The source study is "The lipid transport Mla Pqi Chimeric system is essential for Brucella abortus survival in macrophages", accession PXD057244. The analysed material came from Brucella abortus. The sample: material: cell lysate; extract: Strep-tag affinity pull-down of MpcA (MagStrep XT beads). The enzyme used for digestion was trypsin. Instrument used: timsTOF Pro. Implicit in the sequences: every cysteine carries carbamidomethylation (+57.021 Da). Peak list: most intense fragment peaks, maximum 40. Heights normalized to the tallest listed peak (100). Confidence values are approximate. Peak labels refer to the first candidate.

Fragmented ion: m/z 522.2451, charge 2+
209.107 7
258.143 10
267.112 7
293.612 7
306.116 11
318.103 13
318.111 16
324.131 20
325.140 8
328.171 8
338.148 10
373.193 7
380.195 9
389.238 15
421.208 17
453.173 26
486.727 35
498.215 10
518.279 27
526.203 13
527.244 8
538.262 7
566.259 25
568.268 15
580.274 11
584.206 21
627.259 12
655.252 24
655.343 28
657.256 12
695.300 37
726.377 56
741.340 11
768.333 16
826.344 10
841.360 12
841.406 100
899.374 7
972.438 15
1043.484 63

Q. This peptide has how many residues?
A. Number of residues: 9.

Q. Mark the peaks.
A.
ion	m/z
y3+ +IEK	389.238
y4+ +E	518.279
y5+ +H	655.343
y5++	328.171
y6+ +A	726.377
y7+ +D	841.406
y7++	421.208
y8+ +M	972.438
y8++	486.727
b3+ +AMD	318.111
b5+ +AH	526.203
b6+ +E	655.252
b7+ +I	768.333
y2-H2O+	258.143
a5+	498.215
a6+	627.259
p+	1043.484
internal DAH	324.131
internal AHE	338.148
internal HEI	380.195
internal DAHE	453.173

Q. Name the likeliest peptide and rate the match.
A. AMDAHEIEK
Certainty: 99%

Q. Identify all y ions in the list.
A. y3, y4, y5, y6, y7 and y8.

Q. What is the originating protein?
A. BolA-related protein (BruAb1_0849, Q57DR9), residues 2 to 10.

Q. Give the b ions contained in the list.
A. b3, b5, b6 and b7.

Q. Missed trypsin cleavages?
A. Zero.